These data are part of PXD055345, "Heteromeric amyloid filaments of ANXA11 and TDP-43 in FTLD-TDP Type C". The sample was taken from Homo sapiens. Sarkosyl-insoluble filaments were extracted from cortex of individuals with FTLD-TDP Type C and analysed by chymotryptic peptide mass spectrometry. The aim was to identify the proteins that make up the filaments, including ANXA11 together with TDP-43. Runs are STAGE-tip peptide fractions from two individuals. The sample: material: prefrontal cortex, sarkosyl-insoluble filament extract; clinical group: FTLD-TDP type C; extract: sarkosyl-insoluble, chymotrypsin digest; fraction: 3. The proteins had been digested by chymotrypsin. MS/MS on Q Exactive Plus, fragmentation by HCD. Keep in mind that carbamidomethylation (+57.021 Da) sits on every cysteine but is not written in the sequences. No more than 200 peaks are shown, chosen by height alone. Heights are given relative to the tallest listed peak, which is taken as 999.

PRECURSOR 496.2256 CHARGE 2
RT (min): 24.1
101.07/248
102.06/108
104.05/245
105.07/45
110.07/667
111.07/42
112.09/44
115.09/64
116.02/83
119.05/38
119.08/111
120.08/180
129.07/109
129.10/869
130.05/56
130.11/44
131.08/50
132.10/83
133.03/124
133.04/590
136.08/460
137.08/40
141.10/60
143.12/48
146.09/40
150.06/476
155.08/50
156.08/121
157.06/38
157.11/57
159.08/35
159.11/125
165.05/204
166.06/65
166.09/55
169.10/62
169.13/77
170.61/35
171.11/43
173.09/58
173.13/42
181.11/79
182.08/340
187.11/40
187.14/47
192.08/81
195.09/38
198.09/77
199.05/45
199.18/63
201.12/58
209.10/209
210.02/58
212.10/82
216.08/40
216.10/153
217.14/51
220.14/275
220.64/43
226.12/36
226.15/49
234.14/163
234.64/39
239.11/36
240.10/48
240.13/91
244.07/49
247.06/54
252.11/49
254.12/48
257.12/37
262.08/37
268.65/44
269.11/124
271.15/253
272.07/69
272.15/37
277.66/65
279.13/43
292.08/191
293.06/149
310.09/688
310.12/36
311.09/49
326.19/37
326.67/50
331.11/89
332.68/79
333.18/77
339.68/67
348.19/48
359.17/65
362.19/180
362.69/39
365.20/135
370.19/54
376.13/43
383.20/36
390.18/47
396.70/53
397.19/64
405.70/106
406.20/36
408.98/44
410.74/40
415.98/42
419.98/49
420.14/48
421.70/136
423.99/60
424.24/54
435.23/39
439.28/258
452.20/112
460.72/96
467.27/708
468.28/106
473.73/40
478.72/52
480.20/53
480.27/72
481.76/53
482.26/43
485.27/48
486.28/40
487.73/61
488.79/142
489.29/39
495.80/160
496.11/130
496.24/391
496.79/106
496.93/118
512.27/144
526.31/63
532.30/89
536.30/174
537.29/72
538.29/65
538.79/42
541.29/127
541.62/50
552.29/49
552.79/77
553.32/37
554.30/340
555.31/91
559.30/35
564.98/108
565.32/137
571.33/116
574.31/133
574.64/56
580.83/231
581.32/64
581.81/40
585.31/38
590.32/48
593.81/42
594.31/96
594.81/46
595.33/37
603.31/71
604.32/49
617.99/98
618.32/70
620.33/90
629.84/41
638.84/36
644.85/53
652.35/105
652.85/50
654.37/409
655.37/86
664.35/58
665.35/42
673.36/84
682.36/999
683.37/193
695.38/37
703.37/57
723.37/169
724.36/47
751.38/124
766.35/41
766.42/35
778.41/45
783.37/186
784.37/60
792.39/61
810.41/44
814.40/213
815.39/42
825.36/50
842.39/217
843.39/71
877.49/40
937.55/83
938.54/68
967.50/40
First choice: RNPVSQCM, probability 0.99
Elemental formula: C38H66N14O13S2
Theoretical neutral mass: 990.4375 Da
Cleavages seen: 5 of 7
Taxon: Homo sapiens
Measured neutral mass: 990.437 Da
Termini: one end was not made by the enzyme
Peak annotations:
immonium Q: 101.07
immonium M: 104.05
immonium R-NH3: 112.09
immonium C(cam): 133.04
y1: 150.06
b4++: 234.14
b4++ iso1: 234.64
b2-NH3: 254.12
b5-H2O++: 268.65
b2: 271.15
b2 iso1: 272.15
b5++: 277.66
y2-H2O: 292.08
y2: 310.09
y2 iso1: 311.09
b6-H2O++: 332.68
y3-H2O: 420.14
b7++: 421.70
a4: 439.28
b4: 467.27
b4 iso1: 468.28
a5: 526.31
b5-H2O: 536.30
b5: 554.30
b5 iso1: 555.31
a6: 654.37
a6 iso1: 655.37
b6-H2O: 664.35
b6: 682.36
b6 iso1: 683.37
a7: 814.40
b7: 842.39
b7 iso1: 843.39